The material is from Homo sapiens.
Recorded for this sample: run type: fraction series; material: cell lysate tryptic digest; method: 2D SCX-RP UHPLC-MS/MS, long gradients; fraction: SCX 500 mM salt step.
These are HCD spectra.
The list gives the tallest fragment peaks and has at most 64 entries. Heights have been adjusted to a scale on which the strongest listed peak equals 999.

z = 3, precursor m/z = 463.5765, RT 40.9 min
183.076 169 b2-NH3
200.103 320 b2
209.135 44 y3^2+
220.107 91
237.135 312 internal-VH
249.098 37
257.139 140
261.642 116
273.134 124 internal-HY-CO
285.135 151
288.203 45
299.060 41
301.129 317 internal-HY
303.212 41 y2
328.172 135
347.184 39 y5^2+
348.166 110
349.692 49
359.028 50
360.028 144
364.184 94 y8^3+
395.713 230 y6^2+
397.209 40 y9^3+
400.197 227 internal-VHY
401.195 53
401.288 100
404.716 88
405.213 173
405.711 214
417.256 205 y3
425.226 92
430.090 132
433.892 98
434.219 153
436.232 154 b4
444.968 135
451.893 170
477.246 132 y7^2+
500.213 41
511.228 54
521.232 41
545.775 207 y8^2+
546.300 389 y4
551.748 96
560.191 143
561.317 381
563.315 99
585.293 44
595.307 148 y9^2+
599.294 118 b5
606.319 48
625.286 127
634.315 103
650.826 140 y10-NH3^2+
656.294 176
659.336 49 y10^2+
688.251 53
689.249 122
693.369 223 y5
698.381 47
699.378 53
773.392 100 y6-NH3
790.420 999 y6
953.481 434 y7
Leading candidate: AQVHYPFENKR
P(correct): 0.99
Competing matches: n/a
Formula: C63H93N19O17
Monoisotopic mass: 1387.6997 Da
Precursor mass error: +5.7 ppm
Matched intensity: 56%
Neutral mass: 1387.708 Da
Order taken from the database: K10-R11
Probable second peptide in the scan: HFC[+57.0215]DQHC[+57.0215]LLR/3 at m/z 462.55, with 285.135 = b2; 288.203 = y2; 401.288 = y3; 560.191 = b4; 561.317 = y4; 688.251 = b5; 698.381 = y5